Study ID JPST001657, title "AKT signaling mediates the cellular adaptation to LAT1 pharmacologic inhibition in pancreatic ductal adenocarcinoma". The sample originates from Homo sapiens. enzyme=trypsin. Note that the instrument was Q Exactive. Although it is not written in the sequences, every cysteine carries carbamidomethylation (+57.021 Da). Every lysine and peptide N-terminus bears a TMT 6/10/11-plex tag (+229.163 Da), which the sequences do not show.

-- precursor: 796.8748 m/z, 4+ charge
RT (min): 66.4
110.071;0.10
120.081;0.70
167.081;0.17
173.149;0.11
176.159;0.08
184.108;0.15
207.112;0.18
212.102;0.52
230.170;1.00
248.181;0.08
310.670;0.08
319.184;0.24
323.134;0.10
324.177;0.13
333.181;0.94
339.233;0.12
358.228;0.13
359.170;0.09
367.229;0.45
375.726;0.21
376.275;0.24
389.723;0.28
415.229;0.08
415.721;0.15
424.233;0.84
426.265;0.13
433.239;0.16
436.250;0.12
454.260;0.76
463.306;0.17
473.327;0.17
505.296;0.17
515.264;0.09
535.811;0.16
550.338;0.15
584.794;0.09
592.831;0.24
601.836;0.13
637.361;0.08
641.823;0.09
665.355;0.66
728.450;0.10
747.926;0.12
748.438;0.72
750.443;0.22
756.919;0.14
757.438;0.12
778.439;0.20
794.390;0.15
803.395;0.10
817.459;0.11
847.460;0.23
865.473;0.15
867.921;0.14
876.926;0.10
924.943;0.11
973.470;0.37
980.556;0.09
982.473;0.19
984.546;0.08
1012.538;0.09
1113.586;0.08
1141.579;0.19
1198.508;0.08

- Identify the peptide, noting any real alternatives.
  HSPNLSFEPNFCQDNPRS(ph)PTSSK (confidence 0.90)

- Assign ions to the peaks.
  230.170 (tag ion) | 333.181 (b4++) | 424.233 (b6-H2O++) | 454.260 (b2) | 748.438 (y5) | 120.081 (F immonium) | 665.355 (b4) | 212.102 (internal PN) | 367.229 (b1) | 973.470 (y15-H3PO4++) | 389.723 (b5++) | 376.275 (y1) | 592.831 (y9-H3PO4++) | 847.460 (b6-H2O) | 750.443 (a5) | 778.439 (b5) | 1141.579 (b8) | 463.306 (y2) | 535.811 (y8-H3PO4++) | 433.239 (b6++) | 865.473 (b6) | 550.338 (y3) | 794.390 (y12-H3PO4++) | 184.108 (internal PN-CO) | 867.921 (y13-H3PO4++) | 426.265 (a2) | 324.177 (b4-H2O++) | 339.233 (a1) | 436.250 (b2-H2O) | 924.943 (y14-H3PO4++) | 817.459 (y6-H3PO4) | 110.071 (H immonium) | 1012.538 (b7) | 359.170 (internal PNF) | 584.794 (y8++) | 641.823 (y9++) | 1113.586 (a8) | 984.546 (a7) | 637.361 (a4)

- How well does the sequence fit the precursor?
  That is an error of -4.7 ppm, since the calculated m/z is 796.8785.

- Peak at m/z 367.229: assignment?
  The identity of the m/z 367.229 peak is b1: the first residue (H), charge 1+.

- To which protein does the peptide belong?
  Myopalladin (MYPN, Q86TC9), residues 107 to 129.

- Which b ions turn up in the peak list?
  b1, b2, b4, b5, b6, b7 and b8.